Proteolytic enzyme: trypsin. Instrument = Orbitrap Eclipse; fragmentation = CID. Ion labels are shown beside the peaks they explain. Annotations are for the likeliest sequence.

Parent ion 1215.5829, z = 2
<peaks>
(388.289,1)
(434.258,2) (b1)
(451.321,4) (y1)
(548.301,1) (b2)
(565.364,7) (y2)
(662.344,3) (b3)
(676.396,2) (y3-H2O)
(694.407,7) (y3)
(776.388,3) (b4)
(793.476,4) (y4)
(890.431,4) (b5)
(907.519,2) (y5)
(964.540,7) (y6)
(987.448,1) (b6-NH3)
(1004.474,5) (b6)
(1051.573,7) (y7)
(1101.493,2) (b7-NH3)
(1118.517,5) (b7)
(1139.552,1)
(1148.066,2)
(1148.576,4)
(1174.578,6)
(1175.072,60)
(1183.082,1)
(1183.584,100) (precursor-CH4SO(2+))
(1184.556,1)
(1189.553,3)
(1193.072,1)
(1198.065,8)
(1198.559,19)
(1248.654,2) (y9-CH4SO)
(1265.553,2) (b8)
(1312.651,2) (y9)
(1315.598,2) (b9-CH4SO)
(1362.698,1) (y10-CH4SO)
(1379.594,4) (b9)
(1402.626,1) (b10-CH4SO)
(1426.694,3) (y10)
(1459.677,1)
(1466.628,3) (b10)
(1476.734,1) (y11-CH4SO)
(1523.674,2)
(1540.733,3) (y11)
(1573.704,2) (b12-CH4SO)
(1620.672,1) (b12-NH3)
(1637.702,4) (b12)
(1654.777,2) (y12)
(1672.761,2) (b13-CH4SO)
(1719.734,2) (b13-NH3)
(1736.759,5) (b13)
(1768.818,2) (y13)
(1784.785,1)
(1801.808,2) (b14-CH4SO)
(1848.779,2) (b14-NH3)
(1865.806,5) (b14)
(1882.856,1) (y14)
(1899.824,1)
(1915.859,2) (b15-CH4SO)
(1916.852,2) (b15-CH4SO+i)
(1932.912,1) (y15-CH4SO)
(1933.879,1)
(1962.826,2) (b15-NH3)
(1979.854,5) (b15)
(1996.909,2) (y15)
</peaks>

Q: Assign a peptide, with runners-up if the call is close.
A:
  [TMTpro]-ENNNNNNM[Oxidation]NSGNVENK[TMTpro] (0.99)

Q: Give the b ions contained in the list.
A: b1, b2, b3, b4, b5, b6, b7, b8, b9, b10, b12, b13, b14 and b15.

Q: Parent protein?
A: carbamoyl-phosphate synthase (ammonia) (PF3D7_1308200, Q8IEN3), residues 1280 to 1295.

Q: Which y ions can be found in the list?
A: y1, y2, y3, y4, y5, y6, y7, y9, y10, y11, y12, y13, y14 and y15.